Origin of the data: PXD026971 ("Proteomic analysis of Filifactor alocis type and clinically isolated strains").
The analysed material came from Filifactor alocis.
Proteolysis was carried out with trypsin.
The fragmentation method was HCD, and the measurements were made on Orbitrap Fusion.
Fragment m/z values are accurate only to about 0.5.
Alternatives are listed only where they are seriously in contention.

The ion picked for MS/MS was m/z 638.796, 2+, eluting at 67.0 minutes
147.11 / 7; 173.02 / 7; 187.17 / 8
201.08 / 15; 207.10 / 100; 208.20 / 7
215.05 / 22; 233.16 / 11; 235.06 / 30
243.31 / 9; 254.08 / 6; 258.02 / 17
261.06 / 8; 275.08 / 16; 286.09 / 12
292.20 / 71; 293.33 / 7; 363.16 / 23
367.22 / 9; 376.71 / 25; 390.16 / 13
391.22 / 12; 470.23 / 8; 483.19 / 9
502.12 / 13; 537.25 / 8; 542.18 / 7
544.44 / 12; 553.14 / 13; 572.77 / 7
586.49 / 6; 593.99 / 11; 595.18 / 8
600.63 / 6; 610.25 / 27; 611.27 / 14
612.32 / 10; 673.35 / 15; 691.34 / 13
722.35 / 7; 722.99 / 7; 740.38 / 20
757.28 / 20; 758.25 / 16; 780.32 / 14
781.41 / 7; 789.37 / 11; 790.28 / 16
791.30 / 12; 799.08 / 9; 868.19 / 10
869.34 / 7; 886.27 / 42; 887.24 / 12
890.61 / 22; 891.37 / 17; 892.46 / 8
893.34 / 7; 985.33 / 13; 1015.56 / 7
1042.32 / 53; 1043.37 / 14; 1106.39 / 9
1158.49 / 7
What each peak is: 147.11 = y1 +K; 275.08 = y2 +Q; 390.16 = y3 +D; 553.14 = y4 +Y; 610.25 = y5 +G; 757.28 = y6 +F; 886.27 = y7 +E; 985.33 = y8 +V; 1042.32 = y9 +G; 235.06 = b2 +SF; 292.20 = b3 +G; 258.02 = y2-NH3; 502.12 = b5-H2O; 207.10 = a2; 363.16 = a4; 611.27 = y5 M+1; 1043.37 = y9 M+1
Likeliest peptide: SFGVEFGYDQK
Confidence: 99%
Chemical formula: C59H81N13O19
Intensity explained: 49%
Bonds covered: 9 of 10
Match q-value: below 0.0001